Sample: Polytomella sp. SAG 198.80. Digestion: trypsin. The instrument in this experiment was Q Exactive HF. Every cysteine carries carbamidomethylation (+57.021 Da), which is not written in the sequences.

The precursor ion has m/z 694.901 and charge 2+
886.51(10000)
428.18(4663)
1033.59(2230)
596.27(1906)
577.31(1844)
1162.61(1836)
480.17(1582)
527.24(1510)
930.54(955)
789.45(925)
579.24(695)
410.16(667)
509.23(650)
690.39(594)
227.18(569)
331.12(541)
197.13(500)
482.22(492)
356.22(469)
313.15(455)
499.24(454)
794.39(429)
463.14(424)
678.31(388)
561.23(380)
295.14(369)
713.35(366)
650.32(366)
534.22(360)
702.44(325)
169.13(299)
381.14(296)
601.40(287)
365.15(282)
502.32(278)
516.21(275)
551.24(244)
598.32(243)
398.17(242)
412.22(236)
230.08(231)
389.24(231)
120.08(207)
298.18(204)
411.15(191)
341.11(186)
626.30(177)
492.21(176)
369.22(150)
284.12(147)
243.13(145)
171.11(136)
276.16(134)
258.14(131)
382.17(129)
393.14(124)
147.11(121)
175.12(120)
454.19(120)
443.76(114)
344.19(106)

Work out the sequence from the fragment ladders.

Converting the precursor at m/z 694.901 (2+) to neutral mass gives 1387.787 Da.

y ladder, read from the C-terminal end, beginning with water plus a proton (19.018):
y1 175.12: +156.10 = R
y(n) 577.31: +402.19 = a gap of unknown composition
y(n) 690.39: +113.08 = L/I
y(n) 789.45: +99.06 = V
y(n) 886.51: +97.06 = P
y(n) 1033.59: +147.08 = F
MH+ - last y ion: 355.20 = a gap of unknown composition

Take a proton (1.007) as the start and read the b series from the N-terminus:
b2 227.18: +226.17 = possibly L/I + L/I
b3 356.22: +129.04 = E

That gives [226.17]EFPVL[402.19]R; these steps do not settle the rest. Any L could be I.

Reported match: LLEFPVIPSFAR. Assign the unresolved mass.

Gap 226.17 -> LL (226.168)
Gap 402.19 -> PSFA (402.190)
Calculated mass 1387.786 Da; observed 1387.787 Da.

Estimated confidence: 99%
Marked peaks: 175.12 y1 | 577.31 y5 | 690.39 y6 | 789.45 y7 | 886.51 y8 | 443.76 y8(2+) | 1033.59 y9 | 1162.61 y10 | 227.18 b2 | 356.22 b3 | 169.13 PV-CO internal | 197.13 PV internal | 243.13 LE internal | 298.18 IPS internal | 344.19 FPV internal | 120.08 imm(F)